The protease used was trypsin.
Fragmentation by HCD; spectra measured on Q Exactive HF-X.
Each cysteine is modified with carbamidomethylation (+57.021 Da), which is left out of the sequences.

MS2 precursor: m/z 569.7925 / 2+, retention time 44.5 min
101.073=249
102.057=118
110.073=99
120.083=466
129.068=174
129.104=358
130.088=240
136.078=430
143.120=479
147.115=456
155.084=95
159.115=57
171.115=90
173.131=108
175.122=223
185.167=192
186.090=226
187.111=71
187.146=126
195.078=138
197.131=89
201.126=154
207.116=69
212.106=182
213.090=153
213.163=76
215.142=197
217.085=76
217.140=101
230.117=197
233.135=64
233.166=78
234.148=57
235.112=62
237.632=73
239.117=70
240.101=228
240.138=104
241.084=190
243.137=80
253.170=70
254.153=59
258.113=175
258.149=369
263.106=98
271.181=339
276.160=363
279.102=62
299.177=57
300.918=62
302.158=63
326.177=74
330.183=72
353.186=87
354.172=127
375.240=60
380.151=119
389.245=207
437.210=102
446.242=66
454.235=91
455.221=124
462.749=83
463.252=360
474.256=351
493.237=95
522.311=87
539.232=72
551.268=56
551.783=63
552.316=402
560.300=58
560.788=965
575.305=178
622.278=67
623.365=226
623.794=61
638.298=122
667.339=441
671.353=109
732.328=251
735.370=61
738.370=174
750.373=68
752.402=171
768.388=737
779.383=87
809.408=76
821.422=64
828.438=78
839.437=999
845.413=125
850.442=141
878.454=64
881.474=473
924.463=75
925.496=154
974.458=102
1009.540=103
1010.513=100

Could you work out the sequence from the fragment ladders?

The neutral mass calculated from the precursor m/z 569.7925 and charge 2+ is 1137.570 Da.

y fragments, read from the C-terminus, starting with one water and one proton (19.018):
y1 147.115: +128.097 = K
y2 276.160: +129.045 = E
y3 389.245: +113.085 = L/I
y4 552.316: +163.071 = Y
y5 667.339: +115.023 = D
y6 768.388: +101.049 = T
y7 881.474: +113.086 = L/I
y8 1010.513: +129.039 = E
Delta mass, final y ion to intact peptide (MH+): 128.06 = Q

The matched peptide reads QELTDYLEK and has a calculated mass of 1137.555 Da. Telling L from I takes more than these masses.

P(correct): 0.99
Peak identities: 560.788 is prec-18(2+); 768.388 is y6; 881.474 is y7; 147.115 is y1; 667.339 is y5; 136.078 is immonium Y; 552.316 is y4; 258.149 is y2-18; 276.160 is y2; 129.104 is y1-18; 732.328 is b6-18; 101.073 is a1; 130.088 is y1-17; 240.101 is b2-18; 389.245 is y3; 230.117 is a2; 241.084 is b2-17; 258.113 is b2; 354.172 is b3-17; 845.413 is b7-18; 455.221 is b4-17; 380.151 is internal TDY; 102.057 is immonium E; 974.458 is b8-18; 1010.513 is y8; 493.237 is internal LTDY; 454.235 is b4-18; 353.186 is b3-18; 750.373 is y6-18
Probably mixed in: GAGISETFTVR (2+), giving 129.068 is b2; 175.122 is y1; 186.090 is b3; 299.177 is b4; 375.240 is y3; 522.311 is y4; 752.402 is y6; 839.437 is y7; 1009.540 is y9